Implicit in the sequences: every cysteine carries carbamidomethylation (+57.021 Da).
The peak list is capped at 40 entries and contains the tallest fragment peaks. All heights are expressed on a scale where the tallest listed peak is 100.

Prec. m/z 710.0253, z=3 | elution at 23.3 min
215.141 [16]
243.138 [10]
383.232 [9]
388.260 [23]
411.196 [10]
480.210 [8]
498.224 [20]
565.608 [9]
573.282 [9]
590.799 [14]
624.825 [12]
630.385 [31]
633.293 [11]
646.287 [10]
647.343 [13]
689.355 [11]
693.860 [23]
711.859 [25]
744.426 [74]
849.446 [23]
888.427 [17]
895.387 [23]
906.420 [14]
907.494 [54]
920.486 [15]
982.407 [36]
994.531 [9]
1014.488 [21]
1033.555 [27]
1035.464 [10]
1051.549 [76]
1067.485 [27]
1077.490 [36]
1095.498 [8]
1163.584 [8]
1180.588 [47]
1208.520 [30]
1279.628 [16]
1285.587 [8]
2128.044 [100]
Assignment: AVM(+15.99)EHSSHSILAGDGALAFAK
Certainty: 90%
Close rivals: none found
Mods: oxidation on M3; Bond coverage: 5 of 20; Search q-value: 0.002; Measured neutral mass: 2127.054 Da
What each peak is:
ion	m/z
y9	849.446
b8	895.387
y10	920.486
b9	982.407
y11	1033.555
b10-H2O	1077.490
b10	1095.498
b12	1279.628
prec	2128.044

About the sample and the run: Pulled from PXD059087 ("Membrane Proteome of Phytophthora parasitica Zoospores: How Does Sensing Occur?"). Organism of origin: Phytophthora nicotianae. Experimental condition: material: zoospore flagella membrane fraction; time: zoospore stage; medium: V8 liquid medium, then 2% water agar for 7 days, zoospores released in water; extract: membrane-enriched (Mem-PER), SDS-PAGE gel band in-gel tryptic digest. Cleaved with trypsin. Spectra from timsTOF Pro.